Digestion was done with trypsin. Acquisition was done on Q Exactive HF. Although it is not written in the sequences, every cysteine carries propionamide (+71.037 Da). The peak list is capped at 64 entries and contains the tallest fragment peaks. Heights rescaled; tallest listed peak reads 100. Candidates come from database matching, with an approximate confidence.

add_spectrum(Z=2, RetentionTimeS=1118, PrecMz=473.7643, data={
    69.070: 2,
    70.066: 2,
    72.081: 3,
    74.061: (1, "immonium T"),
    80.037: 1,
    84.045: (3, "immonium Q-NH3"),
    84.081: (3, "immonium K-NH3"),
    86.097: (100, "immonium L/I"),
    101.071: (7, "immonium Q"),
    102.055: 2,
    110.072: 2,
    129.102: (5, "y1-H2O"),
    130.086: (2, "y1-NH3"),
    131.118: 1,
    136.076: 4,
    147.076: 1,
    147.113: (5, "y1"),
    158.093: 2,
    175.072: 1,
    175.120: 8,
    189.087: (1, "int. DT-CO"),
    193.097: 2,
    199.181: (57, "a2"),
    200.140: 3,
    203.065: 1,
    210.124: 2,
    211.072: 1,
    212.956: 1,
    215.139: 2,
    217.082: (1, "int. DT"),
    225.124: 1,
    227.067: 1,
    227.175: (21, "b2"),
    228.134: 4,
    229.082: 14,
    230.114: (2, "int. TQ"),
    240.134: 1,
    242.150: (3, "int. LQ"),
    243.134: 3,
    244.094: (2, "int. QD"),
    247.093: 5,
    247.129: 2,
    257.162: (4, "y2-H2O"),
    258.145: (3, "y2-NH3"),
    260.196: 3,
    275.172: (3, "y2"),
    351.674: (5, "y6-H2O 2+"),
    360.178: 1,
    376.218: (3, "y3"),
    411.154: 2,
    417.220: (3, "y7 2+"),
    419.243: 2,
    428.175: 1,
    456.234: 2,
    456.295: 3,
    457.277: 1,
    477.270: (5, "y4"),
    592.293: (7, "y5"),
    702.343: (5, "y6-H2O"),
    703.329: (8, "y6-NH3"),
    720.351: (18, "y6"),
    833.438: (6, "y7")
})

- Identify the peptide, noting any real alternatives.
  1. ILQDTTQK | 0.99

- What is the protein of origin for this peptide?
  Carnosine dipeptidase 1 (CNDP1, F1MWP9), residues 456 to 463.

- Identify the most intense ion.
  The peak at m/z 86.097 is the ion immonium L/I, which here means the immonium ion of leucine or isoleucine.

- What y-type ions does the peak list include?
  y1, y2, y3, y4, y5, y6 and y7.

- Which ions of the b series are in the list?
  b2.